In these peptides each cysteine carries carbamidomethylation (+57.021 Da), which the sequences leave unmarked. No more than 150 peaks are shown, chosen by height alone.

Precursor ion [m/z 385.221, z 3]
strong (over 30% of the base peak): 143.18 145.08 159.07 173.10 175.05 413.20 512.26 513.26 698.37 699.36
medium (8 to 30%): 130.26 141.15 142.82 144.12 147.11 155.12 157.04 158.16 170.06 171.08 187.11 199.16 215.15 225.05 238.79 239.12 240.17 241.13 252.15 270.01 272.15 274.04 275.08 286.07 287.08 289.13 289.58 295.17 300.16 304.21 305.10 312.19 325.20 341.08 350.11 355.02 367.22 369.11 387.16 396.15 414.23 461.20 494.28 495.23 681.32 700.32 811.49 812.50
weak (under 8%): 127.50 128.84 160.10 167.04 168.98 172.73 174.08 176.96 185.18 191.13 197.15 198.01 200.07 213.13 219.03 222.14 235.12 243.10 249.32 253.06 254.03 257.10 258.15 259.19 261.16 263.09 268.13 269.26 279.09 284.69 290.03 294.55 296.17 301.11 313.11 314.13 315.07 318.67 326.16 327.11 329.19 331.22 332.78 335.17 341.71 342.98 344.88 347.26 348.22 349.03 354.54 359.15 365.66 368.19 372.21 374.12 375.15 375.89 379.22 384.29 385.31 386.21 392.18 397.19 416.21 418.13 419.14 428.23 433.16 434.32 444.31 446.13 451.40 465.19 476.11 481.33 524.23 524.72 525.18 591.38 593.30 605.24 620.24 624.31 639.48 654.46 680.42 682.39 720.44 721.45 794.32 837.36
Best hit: GITALWVTHR
Certainty: almost certain
Calculated mass: 1152.6404 Da | Backbone bonds with an ion: 8 of 9 | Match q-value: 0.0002 | From protein: ABC transporter related (Tery_1228, Q116J5)
Peak annotations: a2 = 143.18, y1-H2O or y2 2+ = 157.04, Imm-W = 159.07, b2 = 171.08, y1 = 175.05, b3 = 272.15, y2-NH3 or y7 3+ = 295.17, y2 = 312.19, b4-H2O = 325.20, y3-NH3 = 396.15, y3 = 413.20, y3 M+1 = 414.23, y4-H2O = 494.28, y4-NH3 = 495.23, y4 = 512.26, y5 = 698.37, y6 = 811.49

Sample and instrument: Sampled organism(s): Trichodesmium erythraeum IMS101. Conditions of this sample: strain: IMS101. Digestion: trypsin. The mass spectrometer was Orbitrap Fusion. MS2 resolution: low (0.5 m/z tolerance).